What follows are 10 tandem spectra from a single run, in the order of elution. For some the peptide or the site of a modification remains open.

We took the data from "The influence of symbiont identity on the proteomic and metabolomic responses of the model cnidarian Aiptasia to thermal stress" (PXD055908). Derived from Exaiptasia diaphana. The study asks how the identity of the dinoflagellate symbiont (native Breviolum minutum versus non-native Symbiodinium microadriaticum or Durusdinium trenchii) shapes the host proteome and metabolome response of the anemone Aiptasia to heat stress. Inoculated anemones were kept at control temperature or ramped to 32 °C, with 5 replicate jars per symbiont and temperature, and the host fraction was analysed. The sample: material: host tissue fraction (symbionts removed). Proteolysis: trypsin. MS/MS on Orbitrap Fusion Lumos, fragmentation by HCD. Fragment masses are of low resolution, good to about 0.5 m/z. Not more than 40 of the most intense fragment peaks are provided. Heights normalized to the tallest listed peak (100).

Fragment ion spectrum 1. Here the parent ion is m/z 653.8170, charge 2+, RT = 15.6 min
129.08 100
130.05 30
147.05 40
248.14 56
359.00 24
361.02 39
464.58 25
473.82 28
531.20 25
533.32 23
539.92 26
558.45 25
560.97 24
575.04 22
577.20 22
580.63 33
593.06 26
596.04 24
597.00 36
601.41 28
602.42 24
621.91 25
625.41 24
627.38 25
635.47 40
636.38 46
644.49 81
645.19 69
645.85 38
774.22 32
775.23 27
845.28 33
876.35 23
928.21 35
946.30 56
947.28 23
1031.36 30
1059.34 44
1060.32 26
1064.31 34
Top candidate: RSDD(+57.02)NEATLTK
Est. probability: 0.60
Alternatives: RSD(+57.02)DNEATLTK (confidence 0.05); anything else (confidence 0.35)
The doubt is over which residue is modified.
Measured neutral mass: 1305.619 Da
Peak labels (top candidate):
| m/z | ion |
|---|---|
| 129.08 | a1 |
| 147.05 | y1 |
| 248.14 | y2 |
| 359.00 | b3 |
| 361.02 | y3 |
| 473.82 | b8++ |
| 531.20 | b4 |
| 533.32 | y5 |
| 644.49 | parent-H2O++ |
| 774.22 | b6 |
| 845.28 | b7 |
| 946.30 | b8 |
| 947.28 | b8 isotope |
| 1031.36 | a9 |
| 1059.34 | b9 |
| 1060.32 | b9 isotope |

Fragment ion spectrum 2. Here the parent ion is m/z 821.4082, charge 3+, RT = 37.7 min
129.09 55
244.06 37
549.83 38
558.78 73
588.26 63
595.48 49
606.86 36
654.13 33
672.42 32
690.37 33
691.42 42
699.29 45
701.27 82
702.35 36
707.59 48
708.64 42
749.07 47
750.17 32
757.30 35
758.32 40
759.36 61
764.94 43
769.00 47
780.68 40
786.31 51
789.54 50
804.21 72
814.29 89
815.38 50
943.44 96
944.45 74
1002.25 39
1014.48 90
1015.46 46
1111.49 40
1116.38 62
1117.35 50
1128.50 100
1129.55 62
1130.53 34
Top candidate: none found
Measured neutral mass: 2461.203 Da

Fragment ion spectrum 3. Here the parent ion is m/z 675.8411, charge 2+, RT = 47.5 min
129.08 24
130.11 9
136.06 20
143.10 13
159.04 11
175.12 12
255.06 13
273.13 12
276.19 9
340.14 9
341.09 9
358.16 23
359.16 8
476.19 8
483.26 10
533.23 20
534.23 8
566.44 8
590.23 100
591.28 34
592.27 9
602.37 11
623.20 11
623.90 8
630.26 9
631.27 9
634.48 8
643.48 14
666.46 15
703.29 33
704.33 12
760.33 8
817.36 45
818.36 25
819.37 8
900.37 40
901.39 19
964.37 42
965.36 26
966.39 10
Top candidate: AGSGIM(+15.99)N(+0.98)LGGSLTR
Est. probability: 0.90
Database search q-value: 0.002
Measured neutral mass: 1349.668 Da
Peak labels:
| m/z | ion |
|---|---|
| 129.08 | b2 |
| 175.12 | y1 |
| 255.06 | b4-H2O |
| 273.13 | b4 |
| 276.19 | y2 |
| 358.16 | a5 |
| 476.19 | y4 |
| 483.26 | y9++ |
| 533.23 | b6 or y5 |
| 590.23 | y6 |
| 591.28 | y6 isotope |
| 630.26 | b7-H2O |
| 703.29 | y7 |
| 704.33 | y7 isotope |
| 818.36 | y8 or b9 |

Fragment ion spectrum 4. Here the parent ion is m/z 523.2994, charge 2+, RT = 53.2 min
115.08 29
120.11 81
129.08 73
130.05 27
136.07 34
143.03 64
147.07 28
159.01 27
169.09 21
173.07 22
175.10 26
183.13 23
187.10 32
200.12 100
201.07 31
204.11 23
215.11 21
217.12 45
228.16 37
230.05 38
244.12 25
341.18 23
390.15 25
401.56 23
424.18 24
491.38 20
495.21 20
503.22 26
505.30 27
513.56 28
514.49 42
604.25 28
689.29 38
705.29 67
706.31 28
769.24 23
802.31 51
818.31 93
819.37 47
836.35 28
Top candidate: NLLTTLGE(+57.02)K
Est. probability: 0.75
Alternatives: anything else (confidence 0.25)
Measured neutral mass: 1044.584 Da
Peak labels:
| m/z | ion |
|---|---|
| 129.08 | y1-H2O |
| 147.07 | y1 |
| 200.12 | a2 |
| 228.16 | b2 |
| 341.18 | b3 |
| 390.15 | y3 |
| 424.18 | b4-H2O |
| 503.22 | y4 |
| 514.49 | parent-H2O++ |
| 604.25 | y5 |
| 705.29 | y6 |
| 706.31 | y6 isotope |
| 818.31 | y7 |
| 819.37 | y7 isotope |

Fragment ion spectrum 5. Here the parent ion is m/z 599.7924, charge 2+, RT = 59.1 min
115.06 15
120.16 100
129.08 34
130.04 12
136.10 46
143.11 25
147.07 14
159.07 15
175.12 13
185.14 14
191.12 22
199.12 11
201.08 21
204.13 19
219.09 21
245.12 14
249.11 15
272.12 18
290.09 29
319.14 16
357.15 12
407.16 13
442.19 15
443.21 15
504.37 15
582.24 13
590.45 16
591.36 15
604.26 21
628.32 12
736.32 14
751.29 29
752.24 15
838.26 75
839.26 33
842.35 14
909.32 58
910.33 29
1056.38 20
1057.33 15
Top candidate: AAFASFD(+57.02)IDGK
Est. probability: 0.65
Alternatives: AAFASFDID(+57.02)GK (confidence 0.10); anything else (confidence 0.25)
The doubt is over which residue is modified.
Measured neutral mass: 1197.570 Da
Peak labels (top candidate):
| m/z | ion |
|---|---|
| 115.06 | a2 |
| 120.16 | imm(F) |
| 129.08 | y1-H2O |
| 143.11 | b2 |
| 147.07 | y1 |
| 204.13 | y2 |
| 272.12 | b3-H2O |
| 290.09 | b3 |
| 319.14 | y3 |
| 604.26 | y5 |
| 751.29 | y6 |
| 752.24 | y6 isotope |
| 838.26 | y7 |
| 839.26 | y7 isotope |
| 909.32 | y8 |
| 910.33 | y8 isotope |
| 1056.38 | y9 |
| 1057.33 | y9 isotope |

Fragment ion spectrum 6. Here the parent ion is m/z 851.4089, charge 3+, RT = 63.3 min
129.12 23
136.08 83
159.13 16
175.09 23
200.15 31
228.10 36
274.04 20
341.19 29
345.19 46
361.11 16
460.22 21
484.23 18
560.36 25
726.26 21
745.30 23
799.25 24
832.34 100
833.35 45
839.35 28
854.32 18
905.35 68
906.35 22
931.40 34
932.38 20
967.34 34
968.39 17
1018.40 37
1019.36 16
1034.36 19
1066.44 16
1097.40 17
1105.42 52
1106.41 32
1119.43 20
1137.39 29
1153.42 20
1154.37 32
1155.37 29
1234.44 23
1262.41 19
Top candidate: ISSAHTELQSTYESSVSE(+57.02)VDGLR
Est. probability: 0.70
Alternatives: anything else (confidence 0.30)
Measured neutral mass: 2551.205 Da
Peak labels:
| m/z | ion |
|---|---|
| 136.08 | imm(Y) |
| 175.09 | y1 |
| 341.19 | b4-H2O |
| 345.19 | y3 |
| 460.22 | y4 |
| 484.23 | b9++ |
| 726.26 | b7 |
| 745.30 | y6 |
| 832.34 | y7 |
| 833.35 | y7 isotope |
| 839.35 | b8 |
| 931.40 | y8 |
| 932.38 | y8 isotope |
| 967.34 | b9 |
| 968.39 | b9 isotope |
| 1018.40 | y9 |
| 1019.36 | y9 isotope |
| 1097.40 | y19++ |
| 1105.42 | y10 |
| 1106.41 | y10 isotope |
| 1137.39 | b11-H2O |
| 1234.44 | y11 |

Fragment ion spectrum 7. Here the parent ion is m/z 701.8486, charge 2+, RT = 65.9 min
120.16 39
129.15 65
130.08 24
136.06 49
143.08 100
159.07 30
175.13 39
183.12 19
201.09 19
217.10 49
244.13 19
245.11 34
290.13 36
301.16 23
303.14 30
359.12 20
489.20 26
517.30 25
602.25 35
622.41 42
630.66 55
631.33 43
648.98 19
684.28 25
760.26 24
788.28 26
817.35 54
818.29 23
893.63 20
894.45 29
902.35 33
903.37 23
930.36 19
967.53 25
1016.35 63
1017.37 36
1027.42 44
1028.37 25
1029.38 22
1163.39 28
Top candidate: AAPFNNWLE(+57.02)GAR
Est. probability: 0.75
Alternatives: anything else (confidence 0.25)
Measured neutral mass: 1401.683 Da
Peak labels:
| m/z | ion |
|---|---|
| 120.16 | imm(F) |
| 143.08 | b2 |
| 159.07 | imm(W) |
| 175.13 | y1 |
| 303.14 | y3 |
| 359.12 | a4 |
| 489.20 | y4 |
| 602.25 | y5 |
| 630.66 | y10++ |
| 788.28 | y6 |
| 902.35 | y7 |
| 903.37 | y7 isotope |
| 1016.35 | y8 |
| 1017.37 | y8 isotope |
| 1163.39 | y9 |

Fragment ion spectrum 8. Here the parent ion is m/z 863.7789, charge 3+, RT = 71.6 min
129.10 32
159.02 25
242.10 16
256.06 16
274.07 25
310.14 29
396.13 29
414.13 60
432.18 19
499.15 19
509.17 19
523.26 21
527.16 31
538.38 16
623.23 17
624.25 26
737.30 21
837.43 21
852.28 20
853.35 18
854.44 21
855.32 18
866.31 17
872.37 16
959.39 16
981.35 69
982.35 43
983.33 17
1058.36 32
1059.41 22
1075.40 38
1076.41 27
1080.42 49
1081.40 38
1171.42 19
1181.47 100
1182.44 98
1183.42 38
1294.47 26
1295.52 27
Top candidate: (+57.02)-KSGGSLEDQVIQTNPILEAYGNAK
Est. probability: 0.10
Alternatives: KSGGSLE(+57.02)DQVIQTNPILEAYGNAK (confidence 0.10); KSGGSLED(+57.02)QVIQTNPILEAYGNAK (confidence 0.10); anything else (confidence 0.70)
The doubt is over which residue is modified.
Measured neutral mass: 2588.315 Da
Peak labels (top candidate):
| m/z | ion |
|---|---|
| 129.10 | y1-H2O |
| 256.06 | b2-NH3 |
| 538.38 | y10++ |
| 623.23 | y6 |
| 959.39 | b9 |
| 1058.36 | y19++ or b10 |
| 1075.40 | y10 |
| 1076.41 | y10 isotope |
| 1171.42 | b11 or y11-H2O |

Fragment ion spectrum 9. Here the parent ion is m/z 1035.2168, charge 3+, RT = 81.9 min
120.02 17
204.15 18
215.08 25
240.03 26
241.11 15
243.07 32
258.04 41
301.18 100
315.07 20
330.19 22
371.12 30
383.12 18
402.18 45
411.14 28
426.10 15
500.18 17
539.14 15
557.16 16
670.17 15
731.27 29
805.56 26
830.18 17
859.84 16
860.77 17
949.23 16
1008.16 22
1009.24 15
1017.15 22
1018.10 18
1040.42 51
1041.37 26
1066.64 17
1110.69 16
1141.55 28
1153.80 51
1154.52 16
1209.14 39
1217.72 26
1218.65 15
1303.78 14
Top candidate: IEQEGIQSSVQNAGH(+57.02)TILTPLVTLDTPGK
Est. probability: 0.65
Alternatives: anything else (confidence 0.35)
Measured neutral mass: 3102.629 Da
Peak labels:
| m/z | ion |
|---|---|
| 204.15 | y2 |
| 215.08 | a2 |
| 243.07 | b2 |
| 301.18 | y3 |
| 371.12 | b3 |
| 402.18 | y4 |
| 500.18 | b4 |
| 539.14 | b5-H2O |
| 557.16 | b5 |
| 670.17 | b6 |
| 731.27 | y7 |
| 859.84 | b16-H2O++ |
| 860.77 | y16++ |
| 1008.16 | y19-H2O++ |
| 1017.15 | y19++ |
| 1040.42 | y10 |
| 1041.37 | y10 isotope |
| 1066.64 | y20++ |
| 1141.55 | y11 |
| 1153.80 | y22++ |
| 1209.14 | y23-H2O++ or y23-NH3++ |
| 1217.72 | y23++ |

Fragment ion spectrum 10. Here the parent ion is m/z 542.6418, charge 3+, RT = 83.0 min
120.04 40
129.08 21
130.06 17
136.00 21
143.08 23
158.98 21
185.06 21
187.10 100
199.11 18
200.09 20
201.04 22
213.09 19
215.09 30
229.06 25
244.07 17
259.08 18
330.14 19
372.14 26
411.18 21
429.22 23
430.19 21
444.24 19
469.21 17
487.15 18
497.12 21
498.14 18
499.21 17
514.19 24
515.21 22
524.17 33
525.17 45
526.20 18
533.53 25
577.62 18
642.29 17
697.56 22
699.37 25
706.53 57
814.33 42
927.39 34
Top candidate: TLEELLLDIE(+57.02)RPK
Est. probability: 0.40
Alternatives: TLEELLLD(+57.02)IERPK (confidence 0.30); anything else (confidence 0.30)
The doubt is over which residue is modified.
Measured neutral mass: 1624.904 Da
Peak labels (top candidate):
| m/z | ion |
|---|---|
| 129.08 | y1-H2O |
| 187.10 | a2 |
| 215.09 | b2 |
| 244.07 | y2 |
| 577.62 | y9++ |
| 642.29 | y10++ |
| 699.37 | y5 or b6 |
| 706.53 | y11++ |
| 814.33 | y6 |
| 927.39 | b8 or y7 |